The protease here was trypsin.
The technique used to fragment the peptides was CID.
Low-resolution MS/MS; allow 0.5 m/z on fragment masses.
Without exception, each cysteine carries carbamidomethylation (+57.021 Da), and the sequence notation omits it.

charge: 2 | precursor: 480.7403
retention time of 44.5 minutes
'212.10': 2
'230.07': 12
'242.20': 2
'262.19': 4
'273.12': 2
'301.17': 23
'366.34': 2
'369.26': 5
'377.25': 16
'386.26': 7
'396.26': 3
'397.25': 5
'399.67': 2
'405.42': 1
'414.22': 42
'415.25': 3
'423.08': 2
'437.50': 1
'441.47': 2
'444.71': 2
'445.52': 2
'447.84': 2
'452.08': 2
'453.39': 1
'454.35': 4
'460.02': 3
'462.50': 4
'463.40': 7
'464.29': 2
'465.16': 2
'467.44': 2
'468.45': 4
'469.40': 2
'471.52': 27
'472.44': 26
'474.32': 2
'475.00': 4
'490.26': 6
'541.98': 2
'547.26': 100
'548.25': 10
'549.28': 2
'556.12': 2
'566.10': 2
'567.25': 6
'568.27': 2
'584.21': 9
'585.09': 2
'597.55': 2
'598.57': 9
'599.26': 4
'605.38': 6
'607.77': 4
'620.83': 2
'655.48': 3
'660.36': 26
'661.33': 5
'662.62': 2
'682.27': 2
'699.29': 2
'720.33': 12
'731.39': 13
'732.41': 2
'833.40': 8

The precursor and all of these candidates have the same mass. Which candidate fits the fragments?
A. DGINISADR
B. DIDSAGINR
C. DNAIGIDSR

C
Compare the matched b and y ions: 2 for A, 4 for B and 14 for C.

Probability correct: 99%
Annotated peaks:
212.10  b2-H2O
230.07  b2
262.19  y2
301.17  b3
366.34  y7 2+
377.25  y3
396.26  b4-H2O
397.25  b4-NH3
414.22  b4
415.25  b4 13C
471.52  parent-H2O 2+
490.26  y4
547.26  y5
548.25  y5 13C
567.25  b6-NH3
568.27  b6-NH3 13C
584.21  b6
585.09  b6 13C
660.36  y6
661.33  y6 13C
699.29  b7
731.39  y7
732.41  y7 13C